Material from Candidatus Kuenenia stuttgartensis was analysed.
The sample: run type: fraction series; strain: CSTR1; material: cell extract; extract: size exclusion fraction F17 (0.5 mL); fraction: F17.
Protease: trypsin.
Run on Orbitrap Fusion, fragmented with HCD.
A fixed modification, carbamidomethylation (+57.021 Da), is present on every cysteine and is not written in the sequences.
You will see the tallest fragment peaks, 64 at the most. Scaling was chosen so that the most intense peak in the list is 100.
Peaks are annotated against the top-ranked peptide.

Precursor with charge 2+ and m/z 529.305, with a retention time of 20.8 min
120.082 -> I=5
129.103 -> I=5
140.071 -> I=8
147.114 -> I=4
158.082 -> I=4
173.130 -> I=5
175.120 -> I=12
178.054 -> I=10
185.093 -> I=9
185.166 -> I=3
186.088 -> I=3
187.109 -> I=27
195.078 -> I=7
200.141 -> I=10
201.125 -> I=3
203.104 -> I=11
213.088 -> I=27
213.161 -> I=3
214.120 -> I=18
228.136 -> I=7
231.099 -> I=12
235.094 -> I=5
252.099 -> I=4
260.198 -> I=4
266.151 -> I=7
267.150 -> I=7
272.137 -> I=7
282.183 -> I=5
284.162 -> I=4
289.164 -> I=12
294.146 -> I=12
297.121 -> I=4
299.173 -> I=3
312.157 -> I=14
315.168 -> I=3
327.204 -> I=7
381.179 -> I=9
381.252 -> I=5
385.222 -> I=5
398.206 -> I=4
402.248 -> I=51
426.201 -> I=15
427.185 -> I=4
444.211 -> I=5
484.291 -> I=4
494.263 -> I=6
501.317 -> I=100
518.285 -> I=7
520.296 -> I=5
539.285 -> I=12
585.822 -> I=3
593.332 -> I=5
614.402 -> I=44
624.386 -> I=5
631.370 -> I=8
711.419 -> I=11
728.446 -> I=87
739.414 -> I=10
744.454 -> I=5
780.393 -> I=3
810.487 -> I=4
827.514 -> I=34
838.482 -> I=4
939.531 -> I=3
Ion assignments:
175.120 → y1+ +R
289.164 → y2+ +N
402.248 → y3+ +L
501.317 → y4+ +V
614.402 → y5+ +I
728.446 → y6+ +N
827.514 → y7+ +V
231.099 → b2+ +ET
444.211 → b4+ +VN
272.137 → y2-NH3+
385.222 → y3-NH3+
484.291 → y4-NH3+
711.419 → y6-NH3+
810.487 → y7-NH3+
213.088 → b2-H2O+
312.157 → b3-H2O+
426.201 → b4-H2O+
427.185 → b4-NH3+
539.285 → b5-H2O+
203.104 → a2+
173.130 → int. TV-CO
185.166 → int. IV-CO
200.141 → int. NI-CO
201.125 → int. TV
213.161 → int. IV
214.120 → int. VN
228.136 → int. NI
315.168 → int. TVN
327.204 → int. VNI
Top candidate: ETVNIVLNR
How sure: very high
Competing matches: none
Modified residues: none
Calculated monoisotopic mass: 1056.5928 Da
Share of listed intensity explained: 71%
Backbone bonds with an ion: 7 of 8
Taxon: Kuenenia stuttgartiensis
Precursor neutral mass: 1056.595 Da
Peptide ends: one end was not made by the enzyme